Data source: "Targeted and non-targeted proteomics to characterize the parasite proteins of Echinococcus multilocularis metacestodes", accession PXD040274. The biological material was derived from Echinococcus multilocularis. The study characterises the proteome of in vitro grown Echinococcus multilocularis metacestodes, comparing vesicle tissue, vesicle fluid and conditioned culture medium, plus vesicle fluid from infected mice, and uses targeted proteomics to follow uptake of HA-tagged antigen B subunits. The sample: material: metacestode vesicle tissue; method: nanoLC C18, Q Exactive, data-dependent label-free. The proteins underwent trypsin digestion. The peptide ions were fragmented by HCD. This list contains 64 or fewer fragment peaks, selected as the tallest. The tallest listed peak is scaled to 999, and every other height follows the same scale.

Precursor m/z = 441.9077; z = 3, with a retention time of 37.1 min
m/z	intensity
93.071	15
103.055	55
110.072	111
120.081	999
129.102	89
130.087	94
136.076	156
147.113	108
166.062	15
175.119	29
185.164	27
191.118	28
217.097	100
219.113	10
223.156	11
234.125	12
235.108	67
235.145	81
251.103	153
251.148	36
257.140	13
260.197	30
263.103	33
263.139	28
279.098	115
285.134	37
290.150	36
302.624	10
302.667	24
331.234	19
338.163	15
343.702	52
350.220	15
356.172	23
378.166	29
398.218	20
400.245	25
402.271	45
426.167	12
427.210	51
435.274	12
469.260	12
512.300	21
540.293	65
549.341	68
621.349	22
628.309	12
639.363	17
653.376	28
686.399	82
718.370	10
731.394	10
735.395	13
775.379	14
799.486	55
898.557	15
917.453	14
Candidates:
1. FDYVIHFAALK, probability 99%
Modifications: none
Chemical formula: C66H94N14O15
Theoretical neutral mass: 1322.7023 Da
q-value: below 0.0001
Protein match: UDP-glucose 4-epimerase (EmuJ_000984800, A0A068YIL7)
Neutral mass: 1322.701 Da
Order not fixed by the main ion series: F1-D2
Ions assigned: 110.072 = imm(H); 120.081 = imm(F); 129.102 = y1-H2O; 130.087 = y1-NH3; 136.076 = imm(Y); 147.113 = y1; 191.118 = internal-FA-CO; 219.113 = internal-FA; 235.108 = a2; 235.145 = internal-YV-CO; 251.103 = internal-DY-CO; 257.140 = internal-HF-CO; 260.197 = y2; 263.103 = b2; 263.139 = internal-YV; 279.098 = internal-DY; 285.134 = internal-HF; 290.150 = internal-FAA; 331.234 = y3; 343.702 = y6++; 350.220 = internal-VIH; 356.172 = internal-HFA; 378.166 = internal-DYV; 398.218 = internal-IHF; 400.245 = y7++; 402.271 = y4; 426.167 = b3; 427.210 = internal-HFAA; 469.260 = internal-IHFA; 549.341 = y5; 686.399 = y6; 775.379 = b6; 799.486 = y7; 898.557 = y8